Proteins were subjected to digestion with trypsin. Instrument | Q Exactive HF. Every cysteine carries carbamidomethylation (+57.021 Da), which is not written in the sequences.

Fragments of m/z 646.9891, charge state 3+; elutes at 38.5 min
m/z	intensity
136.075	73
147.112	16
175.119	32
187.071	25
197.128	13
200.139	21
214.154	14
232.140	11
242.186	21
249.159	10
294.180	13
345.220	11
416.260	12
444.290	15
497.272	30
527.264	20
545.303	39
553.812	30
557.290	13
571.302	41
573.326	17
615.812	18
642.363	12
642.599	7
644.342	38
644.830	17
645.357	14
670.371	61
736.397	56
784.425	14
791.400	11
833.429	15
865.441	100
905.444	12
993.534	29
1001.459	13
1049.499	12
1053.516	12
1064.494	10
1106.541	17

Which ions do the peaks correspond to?
imm. Y at 136.075, y(1) at 175.119, y(3) at 416.260, y(4) at 545.303, b(5) at 571.302, b(6) at 670.371, y(6) at 791.400, b(7) at 833.429, y(7) at 905.444, y(9) at 1049.499, y(10) at 1106.541

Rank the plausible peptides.
M[Oxidation]RPAVVYGGSNM[Oxidation]VEQLR
Assignment confidence: 99%
Alternatives: none close
Likely co-fragmented peptide: GELKEYEVIGR/2 at m/z 646.85, with b(2) at 187.071, y(2) at 232.140, y(4) at 444.290, b(5) at 557.290, y(6) at 736.397, y(7) at 865.441, y(8) at 993.534